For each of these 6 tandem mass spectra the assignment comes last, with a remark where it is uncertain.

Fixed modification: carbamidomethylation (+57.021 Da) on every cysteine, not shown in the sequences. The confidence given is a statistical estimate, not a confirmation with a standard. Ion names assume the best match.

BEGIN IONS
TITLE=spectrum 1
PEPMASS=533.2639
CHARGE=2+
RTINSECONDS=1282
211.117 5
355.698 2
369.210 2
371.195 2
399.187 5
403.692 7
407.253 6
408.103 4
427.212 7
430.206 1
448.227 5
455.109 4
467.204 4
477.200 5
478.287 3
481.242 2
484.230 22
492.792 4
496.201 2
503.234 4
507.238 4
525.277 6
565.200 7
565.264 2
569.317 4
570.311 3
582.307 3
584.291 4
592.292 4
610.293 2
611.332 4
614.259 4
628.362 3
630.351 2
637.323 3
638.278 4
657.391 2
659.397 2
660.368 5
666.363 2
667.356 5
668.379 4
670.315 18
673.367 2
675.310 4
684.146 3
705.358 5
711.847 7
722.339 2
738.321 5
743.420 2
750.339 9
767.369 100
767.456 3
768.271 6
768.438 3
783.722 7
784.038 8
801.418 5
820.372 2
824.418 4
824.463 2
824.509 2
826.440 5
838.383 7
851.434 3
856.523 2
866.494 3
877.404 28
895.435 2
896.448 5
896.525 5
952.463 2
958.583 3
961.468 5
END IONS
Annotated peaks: y4 at 484.230, y5 +W at 670.315, y6 +P at 767.369, b5 at 582.307, y4-NH3 at 467.204, y6-NH3 at 750.339, y7-H2O at 877.404
Shortlist:
#1 GLQPWDGHR [80%]
#2 another sequence or form [20%]

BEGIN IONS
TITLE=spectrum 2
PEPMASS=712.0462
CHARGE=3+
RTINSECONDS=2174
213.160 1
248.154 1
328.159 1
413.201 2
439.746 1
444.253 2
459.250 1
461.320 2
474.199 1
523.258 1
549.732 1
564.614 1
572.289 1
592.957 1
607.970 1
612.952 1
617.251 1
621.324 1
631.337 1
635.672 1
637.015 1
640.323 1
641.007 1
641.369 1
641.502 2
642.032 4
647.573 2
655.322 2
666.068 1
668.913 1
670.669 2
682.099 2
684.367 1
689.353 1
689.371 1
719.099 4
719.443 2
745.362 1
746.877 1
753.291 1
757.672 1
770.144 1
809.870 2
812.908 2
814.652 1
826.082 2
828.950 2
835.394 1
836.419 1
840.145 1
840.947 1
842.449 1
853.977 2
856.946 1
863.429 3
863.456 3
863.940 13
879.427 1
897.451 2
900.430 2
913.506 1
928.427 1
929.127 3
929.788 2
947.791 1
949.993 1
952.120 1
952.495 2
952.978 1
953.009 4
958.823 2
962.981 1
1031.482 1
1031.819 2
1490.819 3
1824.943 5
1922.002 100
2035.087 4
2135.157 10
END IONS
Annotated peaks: y4 at 461.320, y7^2+ +CKE at 439.746, y13^2+ at 812.908, y14^2+ +T at 863.429, y15 +V at 1824.943, y16 +P at 1922.002, y17 +L at 2035.087, b2 +VL at 213.160, y11-H2O^2+ at 689.371, y12-NH3^2+ at 746.877, y16-H2O^2+ at 952.495, y16-NH3^2+ at 952.978, internal KEVS at 444.253
Shortlist:
#1 VLPVTDNQLEFCKEVSKK [90%]
Error: +1.3 ppm
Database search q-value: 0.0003

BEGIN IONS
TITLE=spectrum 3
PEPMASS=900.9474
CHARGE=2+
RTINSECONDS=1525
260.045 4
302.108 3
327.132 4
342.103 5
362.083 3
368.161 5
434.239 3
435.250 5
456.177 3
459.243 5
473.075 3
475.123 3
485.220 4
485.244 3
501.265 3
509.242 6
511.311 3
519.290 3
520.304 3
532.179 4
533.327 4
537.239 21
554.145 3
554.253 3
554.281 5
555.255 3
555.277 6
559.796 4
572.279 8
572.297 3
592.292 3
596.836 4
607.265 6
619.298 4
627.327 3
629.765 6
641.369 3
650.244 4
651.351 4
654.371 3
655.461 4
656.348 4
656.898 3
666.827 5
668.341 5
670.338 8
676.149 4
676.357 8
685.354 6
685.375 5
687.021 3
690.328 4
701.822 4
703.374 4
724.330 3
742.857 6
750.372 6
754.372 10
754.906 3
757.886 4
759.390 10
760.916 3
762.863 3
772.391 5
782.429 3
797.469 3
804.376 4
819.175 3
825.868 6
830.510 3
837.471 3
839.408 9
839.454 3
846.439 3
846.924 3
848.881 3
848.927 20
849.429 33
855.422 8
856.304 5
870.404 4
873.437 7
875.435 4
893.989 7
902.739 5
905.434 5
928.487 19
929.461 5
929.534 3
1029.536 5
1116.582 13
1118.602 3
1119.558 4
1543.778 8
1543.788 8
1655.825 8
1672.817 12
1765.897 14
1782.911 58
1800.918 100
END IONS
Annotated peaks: y5 at 519.290, y7 +PS at 703.374, y9 +PQ at 928.487, y10 +T at 1029.536, y11 +S at 1116.582, y16 at 1672.817, b5 at 572.279, b6 +L at 685.354, b7 +S at 772.391, b8 +T at 873.437, y5-H2O at 501.265, y13-NH3^2+ at 656.348, y16-NH3 at 1655.825, b3-H2O at 368.161, b4-NH3 at 456.177, b5-H2O at 554.253, b5-NH3 at 555.255, b6-NH3 at 668.341, b7-H2O at 754.372, b8-H2O at 855.422, prec at 1800.918
Shortlist:
#1 QQESVLSTPQPSPSTSK [90%]
Error: -5.5 ppm
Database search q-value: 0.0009

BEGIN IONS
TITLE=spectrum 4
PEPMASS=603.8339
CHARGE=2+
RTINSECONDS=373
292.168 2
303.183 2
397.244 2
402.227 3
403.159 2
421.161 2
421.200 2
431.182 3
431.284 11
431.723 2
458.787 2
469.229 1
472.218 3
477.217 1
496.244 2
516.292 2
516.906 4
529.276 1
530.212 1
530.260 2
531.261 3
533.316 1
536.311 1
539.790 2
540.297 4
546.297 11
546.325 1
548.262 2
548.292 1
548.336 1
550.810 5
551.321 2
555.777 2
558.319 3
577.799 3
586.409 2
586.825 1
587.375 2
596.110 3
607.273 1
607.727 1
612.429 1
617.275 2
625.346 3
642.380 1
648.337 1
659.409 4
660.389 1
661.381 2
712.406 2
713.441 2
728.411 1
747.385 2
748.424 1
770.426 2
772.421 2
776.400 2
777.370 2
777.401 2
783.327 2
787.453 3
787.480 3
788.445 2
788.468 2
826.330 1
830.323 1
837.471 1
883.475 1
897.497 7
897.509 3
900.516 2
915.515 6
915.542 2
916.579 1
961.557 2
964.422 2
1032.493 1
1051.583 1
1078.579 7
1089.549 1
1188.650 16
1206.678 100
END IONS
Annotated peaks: y2 +QR at 303.183, y3 +K at 431.284, y4 +D at 546.297, y6 +QL at 787.453, y7 +Q at 915.515, y8 +Y at 1078.579, y8^2+ at 539.790, b2 +KY at 292.168, b4 +QQ at 548.292, b5 +L at 661.381, b6 +D at 776.400, y4-NH3 at 529.276, y6-NH3 at 770.426, y7-H2O at 897.497, b4-NH3 at 531.261, prec at 1206.678
Shortlist:
#1 KYQQLDKQR [99%]
Error: +1.3 ppm
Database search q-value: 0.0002

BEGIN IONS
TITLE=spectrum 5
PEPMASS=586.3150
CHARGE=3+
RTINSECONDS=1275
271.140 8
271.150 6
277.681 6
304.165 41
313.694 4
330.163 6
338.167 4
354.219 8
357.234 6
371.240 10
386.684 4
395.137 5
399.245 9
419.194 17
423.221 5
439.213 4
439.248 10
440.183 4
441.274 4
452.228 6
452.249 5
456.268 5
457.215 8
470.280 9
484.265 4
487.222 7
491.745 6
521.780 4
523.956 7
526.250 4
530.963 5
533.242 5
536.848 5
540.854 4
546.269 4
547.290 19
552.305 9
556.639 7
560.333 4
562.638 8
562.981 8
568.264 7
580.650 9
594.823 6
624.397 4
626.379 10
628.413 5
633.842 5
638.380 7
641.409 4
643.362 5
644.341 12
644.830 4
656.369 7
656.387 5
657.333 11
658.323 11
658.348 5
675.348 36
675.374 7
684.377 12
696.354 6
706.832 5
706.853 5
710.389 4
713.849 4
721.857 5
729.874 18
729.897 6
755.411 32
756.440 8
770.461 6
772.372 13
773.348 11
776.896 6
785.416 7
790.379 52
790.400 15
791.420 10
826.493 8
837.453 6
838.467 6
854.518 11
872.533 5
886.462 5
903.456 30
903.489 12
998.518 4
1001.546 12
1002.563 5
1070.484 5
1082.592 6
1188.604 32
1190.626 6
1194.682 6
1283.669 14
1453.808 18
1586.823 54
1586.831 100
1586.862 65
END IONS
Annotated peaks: y2 +ER at 304.165, y3 +D at 419.194, y4 +K at 547.290, y5 +Q at 675.348, y6 +D at 790.379, y7 +L at 903.456, y7^2+ at 452.228, y10 +GEV at 1188.604, y11^2+ +V at 644.341, y13^2+ +GN at 729.874, y14 +K at 1586.823, y15^3+ +V at 562.638, b5 at 470.280, b7 +VG at 626.379, b7^2+ at 313.694, b8 +E at 755.411, b11 +VLD at 1082.592, b14 +QKD at 1453.808, y5-H2O at 657.333, y5-NH3 at 658.323, y6-H2O at 772.372, y6-NH3 at 773.348, y6-H2O^2+ at 386.684, y14-NH3^2+ at 785.416, b9-NH3 at 837.453, prec-NH3^3+ at 580.650, internal DQKD at 487.222
Shortlist:
#1 AVKGNVGEVLDQKDER [99%]
Error: +6.6 ppm
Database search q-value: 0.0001
Protein match: ABC transporter E family member 2 (ABCE2, Q8LPJ4)

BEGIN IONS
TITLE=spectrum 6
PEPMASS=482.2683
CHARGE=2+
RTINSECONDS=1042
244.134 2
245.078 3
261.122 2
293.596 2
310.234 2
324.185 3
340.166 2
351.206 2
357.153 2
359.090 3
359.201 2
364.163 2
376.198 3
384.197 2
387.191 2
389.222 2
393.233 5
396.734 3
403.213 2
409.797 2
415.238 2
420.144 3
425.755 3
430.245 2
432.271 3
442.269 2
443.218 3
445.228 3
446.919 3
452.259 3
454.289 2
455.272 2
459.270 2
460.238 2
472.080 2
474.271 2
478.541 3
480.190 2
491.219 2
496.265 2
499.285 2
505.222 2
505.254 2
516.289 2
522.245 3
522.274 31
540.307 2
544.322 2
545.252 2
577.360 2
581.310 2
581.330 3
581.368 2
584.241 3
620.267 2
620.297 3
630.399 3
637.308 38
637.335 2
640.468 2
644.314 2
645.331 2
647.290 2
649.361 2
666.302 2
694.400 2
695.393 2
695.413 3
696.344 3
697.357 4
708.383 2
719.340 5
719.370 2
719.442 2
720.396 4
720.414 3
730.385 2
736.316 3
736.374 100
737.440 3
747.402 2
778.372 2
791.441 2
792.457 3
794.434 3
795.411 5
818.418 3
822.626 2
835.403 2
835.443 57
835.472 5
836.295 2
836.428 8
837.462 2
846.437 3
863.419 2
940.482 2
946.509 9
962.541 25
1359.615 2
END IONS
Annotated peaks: y4 at 522.274, y6 +VD at 736.374, y7 +V at 835.443, b4 at 442.269, y3-NH3 at 376.198, y5-NH3 at 620.267, y6-NH3 at 719.340, y7-NH3 at 818.418, internal DE at 245.078
Shortlist:
#1 KVVDEFAR [65%]
#2 another sequence or form [35%]

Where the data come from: Sample organism: Arabidopsis thaliana. Sample conditions: material: seedlings; time: 10 days; extract: anti-GFP immunoprecipitation. Proteins were digested with trypsin. How were the spectra acquired? On timsTOF Pro, using CID.